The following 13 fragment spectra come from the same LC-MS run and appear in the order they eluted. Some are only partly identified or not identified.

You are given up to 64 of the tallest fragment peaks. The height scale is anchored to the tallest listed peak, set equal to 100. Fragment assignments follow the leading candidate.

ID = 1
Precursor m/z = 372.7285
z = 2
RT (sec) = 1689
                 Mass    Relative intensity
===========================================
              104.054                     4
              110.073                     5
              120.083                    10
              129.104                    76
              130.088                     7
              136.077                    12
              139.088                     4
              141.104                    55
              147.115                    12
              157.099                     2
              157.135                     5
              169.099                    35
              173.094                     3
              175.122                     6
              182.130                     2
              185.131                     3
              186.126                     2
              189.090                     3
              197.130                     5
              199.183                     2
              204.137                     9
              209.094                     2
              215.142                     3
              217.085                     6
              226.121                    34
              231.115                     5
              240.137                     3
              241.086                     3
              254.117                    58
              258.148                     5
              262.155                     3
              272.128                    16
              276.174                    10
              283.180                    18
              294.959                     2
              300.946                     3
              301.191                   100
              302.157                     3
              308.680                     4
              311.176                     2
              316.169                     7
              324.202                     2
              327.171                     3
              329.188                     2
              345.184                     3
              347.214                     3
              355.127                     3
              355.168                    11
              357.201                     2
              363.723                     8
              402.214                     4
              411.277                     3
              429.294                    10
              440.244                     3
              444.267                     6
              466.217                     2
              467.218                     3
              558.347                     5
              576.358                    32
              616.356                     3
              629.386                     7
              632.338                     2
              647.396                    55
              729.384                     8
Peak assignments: no assignments
Best match: not identified

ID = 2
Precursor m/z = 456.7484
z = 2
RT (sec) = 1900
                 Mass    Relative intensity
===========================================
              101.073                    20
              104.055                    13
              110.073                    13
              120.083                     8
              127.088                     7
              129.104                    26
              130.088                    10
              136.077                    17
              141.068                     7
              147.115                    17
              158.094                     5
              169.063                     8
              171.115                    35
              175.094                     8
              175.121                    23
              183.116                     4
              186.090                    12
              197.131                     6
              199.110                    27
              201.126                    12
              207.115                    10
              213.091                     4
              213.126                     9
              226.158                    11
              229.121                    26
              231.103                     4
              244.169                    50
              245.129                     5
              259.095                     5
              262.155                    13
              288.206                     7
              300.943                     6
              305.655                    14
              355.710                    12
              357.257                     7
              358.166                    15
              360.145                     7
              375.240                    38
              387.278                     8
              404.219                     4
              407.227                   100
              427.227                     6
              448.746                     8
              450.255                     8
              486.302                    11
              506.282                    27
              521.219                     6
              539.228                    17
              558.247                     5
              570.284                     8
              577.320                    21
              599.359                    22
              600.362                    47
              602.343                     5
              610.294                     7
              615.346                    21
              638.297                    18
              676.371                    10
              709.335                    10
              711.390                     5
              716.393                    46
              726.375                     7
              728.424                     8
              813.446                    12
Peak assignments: no assignments
Best match: no peptide assigned

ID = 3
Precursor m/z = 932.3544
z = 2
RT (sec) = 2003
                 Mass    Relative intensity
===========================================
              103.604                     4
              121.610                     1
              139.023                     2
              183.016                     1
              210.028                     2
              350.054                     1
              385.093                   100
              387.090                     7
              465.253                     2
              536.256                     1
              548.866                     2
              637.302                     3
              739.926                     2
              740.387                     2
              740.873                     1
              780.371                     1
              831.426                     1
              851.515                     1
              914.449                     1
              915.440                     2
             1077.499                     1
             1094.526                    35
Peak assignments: no assignments
Best match: no confident match

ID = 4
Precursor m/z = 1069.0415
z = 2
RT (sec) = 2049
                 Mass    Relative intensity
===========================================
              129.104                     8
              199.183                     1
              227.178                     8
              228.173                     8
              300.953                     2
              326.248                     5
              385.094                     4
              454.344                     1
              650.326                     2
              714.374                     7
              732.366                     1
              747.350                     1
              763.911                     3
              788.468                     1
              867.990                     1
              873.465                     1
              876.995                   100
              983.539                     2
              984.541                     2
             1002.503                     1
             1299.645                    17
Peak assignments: no assignments
Best match: no peptide assigned

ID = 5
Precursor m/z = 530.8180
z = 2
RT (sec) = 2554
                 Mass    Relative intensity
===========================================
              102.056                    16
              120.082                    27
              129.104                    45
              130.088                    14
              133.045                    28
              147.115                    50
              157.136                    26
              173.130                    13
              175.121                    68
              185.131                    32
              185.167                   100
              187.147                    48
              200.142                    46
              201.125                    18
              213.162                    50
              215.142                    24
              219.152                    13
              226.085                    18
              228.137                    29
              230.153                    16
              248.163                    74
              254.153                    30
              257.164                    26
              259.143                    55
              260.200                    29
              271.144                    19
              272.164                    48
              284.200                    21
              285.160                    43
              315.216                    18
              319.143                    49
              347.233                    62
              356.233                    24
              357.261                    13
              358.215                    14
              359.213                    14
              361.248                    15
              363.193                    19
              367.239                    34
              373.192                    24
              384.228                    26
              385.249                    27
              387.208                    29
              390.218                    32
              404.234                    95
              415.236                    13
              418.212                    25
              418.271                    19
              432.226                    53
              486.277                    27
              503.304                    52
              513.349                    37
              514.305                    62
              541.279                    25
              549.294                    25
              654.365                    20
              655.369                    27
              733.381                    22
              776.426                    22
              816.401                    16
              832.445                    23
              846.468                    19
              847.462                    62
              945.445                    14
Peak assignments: no assignments
Best match: unidentified

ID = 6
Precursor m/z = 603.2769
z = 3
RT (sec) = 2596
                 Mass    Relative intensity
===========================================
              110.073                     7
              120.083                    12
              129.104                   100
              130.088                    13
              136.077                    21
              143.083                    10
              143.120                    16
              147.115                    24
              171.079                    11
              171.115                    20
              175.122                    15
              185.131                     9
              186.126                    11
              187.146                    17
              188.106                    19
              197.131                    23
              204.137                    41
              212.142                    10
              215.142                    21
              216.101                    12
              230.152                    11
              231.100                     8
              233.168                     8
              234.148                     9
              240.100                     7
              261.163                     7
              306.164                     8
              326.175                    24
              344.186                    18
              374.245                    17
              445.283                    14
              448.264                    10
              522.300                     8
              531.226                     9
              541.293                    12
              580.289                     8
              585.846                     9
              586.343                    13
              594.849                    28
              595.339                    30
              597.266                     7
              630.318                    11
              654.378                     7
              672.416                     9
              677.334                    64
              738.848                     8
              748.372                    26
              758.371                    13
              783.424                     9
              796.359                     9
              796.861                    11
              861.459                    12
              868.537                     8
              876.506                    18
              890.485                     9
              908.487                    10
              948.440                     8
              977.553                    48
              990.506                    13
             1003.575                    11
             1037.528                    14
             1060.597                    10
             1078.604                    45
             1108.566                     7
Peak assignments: no assignments
Best match: unassigned

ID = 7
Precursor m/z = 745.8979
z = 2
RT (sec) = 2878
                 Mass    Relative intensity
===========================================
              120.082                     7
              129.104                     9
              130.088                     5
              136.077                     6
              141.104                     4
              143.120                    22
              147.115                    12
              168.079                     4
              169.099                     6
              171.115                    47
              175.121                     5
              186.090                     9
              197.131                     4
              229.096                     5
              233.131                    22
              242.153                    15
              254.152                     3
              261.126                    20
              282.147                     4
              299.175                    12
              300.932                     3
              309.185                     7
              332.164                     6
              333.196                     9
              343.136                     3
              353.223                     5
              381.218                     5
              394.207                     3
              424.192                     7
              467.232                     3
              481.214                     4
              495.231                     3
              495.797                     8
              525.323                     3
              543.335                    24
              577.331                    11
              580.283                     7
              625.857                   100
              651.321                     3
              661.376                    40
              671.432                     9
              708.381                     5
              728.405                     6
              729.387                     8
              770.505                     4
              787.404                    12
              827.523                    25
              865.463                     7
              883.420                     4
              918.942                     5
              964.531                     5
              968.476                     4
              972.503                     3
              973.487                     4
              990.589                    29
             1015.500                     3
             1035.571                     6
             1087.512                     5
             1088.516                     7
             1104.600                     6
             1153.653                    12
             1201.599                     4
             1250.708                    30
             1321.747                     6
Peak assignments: 175.121 -> y(1); 865.463 -> y(7); 964.531 -> y(8); 1035.571 -> y(9); 229.096 -> b(2); 120.082 -> imm. F
Best match: NNNLAVSFNTQLR (70%)

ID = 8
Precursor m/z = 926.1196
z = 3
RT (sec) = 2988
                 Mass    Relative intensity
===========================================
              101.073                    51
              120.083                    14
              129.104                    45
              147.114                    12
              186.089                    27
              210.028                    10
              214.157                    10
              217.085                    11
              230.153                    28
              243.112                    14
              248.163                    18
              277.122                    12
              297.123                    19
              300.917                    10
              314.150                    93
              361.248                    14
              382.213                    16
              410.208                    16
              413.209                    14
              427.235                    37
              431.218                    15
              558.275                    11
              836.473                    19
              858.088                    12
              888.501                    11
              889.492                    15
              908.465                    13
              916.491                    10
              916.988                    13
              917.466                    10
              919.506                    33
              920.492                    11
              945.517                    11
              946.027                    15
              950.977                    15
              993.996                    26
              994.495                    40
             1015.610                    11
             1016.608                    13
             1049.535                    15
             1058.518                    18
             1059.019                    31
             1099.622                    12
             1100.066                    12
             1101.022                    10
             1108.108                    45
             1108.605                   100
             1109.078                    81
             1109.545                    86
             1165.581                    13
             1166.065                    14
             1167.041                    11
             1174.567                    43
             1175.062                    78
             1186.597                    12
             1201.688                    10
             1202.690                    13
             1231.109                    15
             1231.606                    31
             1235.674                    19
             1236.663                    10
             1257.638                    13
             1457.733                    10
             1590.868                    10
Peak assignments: no assignments
Best match: unidentified

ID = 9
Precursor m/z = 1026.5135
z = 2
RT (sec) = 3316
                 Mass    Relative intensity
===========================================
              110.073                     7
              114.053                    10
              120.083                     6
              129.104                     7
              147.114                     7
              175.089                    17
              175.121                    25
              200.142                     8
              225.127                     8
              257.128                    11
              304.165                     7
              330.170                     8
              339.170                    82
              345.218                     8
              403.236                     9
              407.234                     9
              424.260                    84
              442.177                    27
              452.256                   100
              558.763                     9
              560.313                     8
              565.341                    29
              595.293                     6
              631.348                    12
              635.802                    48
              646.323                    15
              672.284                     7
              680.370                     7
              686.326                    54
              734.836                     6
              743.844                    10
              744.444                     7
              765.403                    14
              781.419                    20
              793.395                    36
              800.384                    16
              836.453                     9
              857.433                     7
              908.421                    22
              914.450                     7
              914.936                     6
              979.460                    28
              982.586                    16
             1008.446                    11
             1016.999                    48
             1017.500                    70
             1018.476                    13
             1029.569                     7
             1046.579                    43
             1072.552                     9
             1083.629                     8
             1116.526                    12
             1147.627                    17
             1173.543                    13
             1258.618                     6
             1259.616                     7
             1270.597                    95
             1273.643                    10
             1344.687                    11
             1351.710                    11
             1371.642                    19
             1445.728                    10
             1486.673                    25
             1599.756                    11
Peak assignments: no assignments
Best match: no confident match

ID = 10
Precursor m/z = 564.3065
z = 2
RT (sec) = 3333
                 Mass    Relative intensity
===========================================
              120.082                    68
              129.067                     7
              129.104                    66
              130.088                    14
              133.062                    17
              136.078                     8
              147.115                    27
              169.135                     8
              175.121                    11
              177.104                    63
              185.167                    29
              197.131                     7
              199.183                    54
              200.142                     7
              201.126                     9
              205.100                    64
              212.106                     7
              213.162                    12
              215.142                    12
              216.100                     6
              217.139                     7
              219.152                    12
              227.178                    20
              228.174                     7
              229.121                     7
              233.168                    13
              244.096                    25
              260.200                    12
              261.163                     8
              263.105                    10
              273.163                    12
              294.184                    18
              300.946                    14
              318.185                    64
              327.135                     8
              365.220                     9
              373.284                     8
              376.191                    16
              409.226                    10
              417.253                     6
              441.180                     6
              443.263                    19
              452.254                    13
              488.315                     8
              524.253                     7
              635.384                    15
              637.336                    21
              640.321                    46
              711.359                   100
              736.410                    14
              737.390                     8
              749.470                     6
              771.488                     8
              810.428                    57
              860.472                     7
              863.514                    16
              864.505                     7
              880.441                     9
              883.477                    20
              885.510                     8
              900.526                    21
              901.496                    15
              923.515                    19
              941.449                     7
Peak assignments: no assignments
Best match: not identified

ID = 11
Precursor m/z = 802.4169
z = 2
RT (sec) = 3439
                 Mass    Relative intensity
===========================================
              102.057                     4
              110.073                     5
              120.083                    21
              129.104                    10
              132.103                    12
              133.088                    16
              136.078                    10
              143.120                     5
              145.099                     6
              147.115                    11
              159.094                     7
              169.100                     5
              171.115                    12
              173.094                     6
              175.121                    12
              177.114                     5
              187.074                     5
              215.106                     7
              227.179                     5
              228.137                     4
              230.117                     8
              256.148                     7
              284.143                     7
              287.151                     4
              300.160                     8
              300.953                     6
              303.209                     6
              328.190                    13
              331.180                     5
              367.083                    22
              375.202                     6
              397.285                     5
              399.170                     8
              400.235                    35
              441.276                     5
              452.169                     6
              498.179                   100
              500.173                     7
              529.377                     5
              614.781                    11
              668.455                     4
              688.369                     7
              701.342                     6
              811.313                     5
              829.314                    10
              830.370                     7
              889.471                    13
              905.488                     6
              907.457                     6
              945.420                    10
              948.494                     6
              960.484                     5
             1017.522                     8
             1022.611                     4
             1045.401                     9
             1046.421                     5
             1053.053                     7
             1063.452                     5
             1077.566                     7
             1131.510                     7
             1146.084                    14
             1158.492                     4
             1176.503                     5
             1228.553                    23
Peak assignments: no assignments
Best match: not identified

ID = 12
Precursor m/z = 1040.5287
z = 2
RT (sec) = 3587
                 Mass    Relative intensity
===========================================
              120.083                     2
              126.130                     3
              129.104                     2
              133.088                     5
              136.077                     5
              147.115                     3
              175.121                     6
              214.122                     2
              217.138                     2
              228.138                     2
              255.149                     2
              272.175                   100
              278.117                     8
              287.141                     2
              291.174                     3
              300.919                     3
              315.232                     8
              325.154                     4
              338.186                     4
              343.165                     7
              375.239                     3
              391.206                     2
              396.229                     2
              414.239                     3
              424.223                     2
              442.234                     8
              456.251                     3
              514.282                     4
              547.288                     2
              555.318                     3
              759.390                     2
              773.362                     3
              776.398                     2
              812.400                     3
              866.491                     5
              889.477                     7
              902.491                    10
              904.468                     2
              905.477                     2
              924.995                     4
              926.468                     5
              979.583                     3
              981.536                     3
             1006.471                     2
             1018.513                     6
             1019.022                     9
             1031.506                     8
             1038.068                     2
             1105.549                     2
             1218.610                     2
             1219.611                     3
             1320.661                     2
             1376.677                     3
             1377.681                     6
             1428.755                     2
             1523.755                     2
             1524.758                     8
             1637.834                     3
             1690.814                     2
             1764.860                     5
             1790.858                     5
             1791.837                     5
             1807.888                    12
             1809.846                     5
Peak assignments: 175.121 -> y(1); 338.186 -> y(2); 1006.471 -> y(7); 1105.549 -> y(8); 1218.610 -> y(9); 926.468 -> y(16)^2; 1219.611 -> b(12)-18; 1031.506 -> prec-18^2; 120.083 -> imm. F; 136.077 -> imm. Y
Best match: EVPFGSGTSIVYNYLDYR (60%)

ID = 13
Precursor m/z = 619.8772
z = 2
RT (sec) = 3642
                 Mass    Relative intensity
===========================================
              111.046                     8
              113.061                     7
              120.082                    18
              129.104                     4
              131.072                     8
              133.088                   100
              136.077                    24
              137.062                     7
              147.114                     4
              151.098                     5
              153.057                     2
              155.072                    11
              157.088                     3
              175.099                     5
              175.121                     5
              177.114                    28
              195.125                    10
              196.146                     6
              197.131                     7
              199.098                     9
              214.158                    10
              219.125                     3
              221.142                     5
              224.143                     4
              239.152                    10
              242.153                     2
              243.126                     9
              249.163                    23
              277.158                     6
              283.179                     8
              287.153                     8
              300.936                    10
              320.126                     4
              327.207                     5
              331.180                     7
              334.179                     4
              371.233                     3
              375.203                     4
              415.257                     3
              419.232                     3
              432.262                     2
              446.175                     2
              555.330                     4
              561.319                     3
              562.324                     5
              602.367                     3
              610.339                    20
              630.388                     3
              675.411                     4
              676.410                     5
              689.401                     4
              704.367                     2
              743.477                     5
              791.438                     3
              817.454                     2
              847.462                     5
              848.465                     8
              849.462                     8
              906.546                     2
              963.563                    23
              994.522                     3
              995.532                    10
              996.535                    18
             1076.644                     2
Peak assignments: no assignments
Best match: no reliable match

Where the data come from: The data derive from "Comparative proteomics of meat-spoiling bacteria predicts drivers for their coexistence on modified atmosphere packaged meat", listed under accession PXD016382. Cells lysed in 8 M urea by bead beating, reduced (DTT), alkylated (chloroacetamide), trypsin digested, desalted; nanoLC C18 50 min gradient on Q Exactive HF-X, DDA, HCD, positive mode, label-free quantification. Experimental condition: material: bacterial cells; medium: meat simulation medium; time: exponential growth phase. Proteins were cut into peptides with trypsin. These are HCD spectra acquired on Q Exactive HF-X.